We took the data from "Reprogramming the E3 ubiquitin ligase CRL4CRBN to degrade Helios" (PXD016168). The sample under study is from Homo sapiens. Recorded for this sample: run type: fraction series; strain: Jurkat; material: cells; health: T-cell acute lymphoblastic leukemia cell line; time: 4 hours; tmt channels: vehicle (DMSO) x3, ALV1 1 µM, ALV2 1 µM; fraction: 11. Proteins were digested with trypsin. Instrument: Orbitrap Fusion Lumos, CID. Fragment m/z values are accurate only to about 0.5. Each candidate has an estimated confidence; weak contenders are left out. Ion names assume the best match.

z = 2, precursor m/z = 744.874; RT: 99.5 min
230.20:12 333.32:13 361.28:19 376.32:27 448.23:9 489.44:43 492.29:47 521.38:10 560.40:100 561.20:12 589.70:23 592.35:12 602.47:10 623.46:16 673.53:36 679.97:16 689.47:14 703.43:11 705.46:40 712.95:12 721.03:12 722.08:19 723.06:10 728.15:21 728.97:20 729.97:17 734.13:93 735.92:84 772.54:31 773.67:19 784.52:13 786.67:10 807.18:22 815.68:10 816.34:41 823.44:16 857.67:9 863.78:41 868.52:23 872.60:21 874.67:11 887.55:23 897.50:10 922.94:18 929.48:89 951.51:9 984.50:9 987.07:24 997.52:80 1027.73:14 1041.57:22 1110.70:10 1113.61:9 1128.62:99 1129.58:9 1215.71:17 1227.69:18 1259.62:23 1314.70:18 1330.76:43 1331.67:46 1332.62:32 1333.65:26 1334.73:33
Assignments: 492.29 is y_4+; 784.52 is y_6+; 897.50 is y_7+; 984.50 is y_8+; 1041.57 is y_9+; 521.38 is y_9++; 1128.62 is y_10+; 448.23 is b_2+; 592.35 is b_4+; 705.46 is b_5+; 868.52 is b_6+; 997.52 is b_7+; 1227.69 is b_9+; 1314.70 is b_10+; 333.32 is a_1+; 361.28 is b_1+ or y_3+; 735.92 is parent-H2O++; 1129.58 is y_10+ iso1
Top hit: [+229.1629]-MSGSLYEMVSR [0.99]
Modified residues: a TMT 6/10/11-plex tag on the N-terminus
Elemental formula: C60[13C]4H106N15[15N]O20S2
Calculated monoisotopic mass: 1487.7315 Da
Bond coverage: 9 of 10
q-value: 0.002
Species: Homo sapiens
Precursor neutral mass: 1487.733 Da